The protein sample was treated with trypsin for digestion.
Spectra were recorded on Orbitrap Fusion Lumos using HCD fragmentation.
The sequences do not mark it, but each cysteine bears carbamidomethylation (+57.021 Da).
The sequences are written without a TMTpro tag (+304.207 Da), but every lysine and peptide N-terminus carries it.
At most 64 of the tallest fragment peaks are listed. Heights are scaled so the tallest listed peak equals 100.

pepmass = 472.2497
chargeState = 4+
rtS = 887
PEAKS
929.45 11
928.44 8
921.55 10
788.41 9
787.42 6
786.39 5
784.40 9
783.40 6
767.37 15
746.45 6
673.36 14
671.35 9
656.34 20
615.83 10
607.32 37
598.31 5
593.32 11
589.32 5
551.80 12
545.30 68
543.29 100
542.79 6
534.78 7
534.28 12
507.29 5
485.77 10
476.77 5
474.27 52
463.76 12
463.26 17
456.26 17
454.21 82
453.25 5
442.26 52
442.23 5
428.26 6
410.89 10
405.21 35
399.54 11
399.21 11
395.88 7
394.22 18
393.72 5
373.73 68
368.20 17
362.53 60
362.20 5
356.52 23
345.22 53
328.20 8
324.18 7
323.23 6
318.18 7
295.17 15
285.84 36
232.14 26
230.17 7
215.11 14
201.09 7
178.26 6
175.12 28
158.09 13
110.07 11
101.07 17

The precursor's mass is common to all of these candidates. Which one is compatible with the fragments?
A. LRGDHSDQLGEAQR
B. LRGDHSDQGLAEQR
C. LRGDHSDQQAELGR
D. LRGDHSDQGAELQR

C, namely LRGDHSDQQAELGR. For the b and y ions, the match counts are 12 for A, 12 for B, 17 for C and 14 for D.

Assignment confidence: 99%
Fragment assignments: 101.07: immonium Q | 110.07: immonium H | 158.09: y1-NH3 | 175.12: y1 | 201.09: internal AE | 215.11: y2-NH3 | 232.14: y2 | 295.17: b5+++ | 324.18: b6+++ | 328.20: y3-NH3 | 345.22: y3 | 362.53: b7+++ | 373.73: b4++ | 405.21: b8+++ | 442.26: b5++ | 456.26: y4-H2O | 474.27: y4 | 476.77: b6-H2O++ | 485.77: b6++ | 534.28: b7-H2O++ | 534.78: b7-NH3++ | 543.29: b7++ | 545.30: y5 | 598.31: b8-H2O++ | 607.32: b8++ | 656.34: y6-NH3 | 671.35: b9++ | 673.36: y6 | 746.45: b4 | 784.40: y7-NH3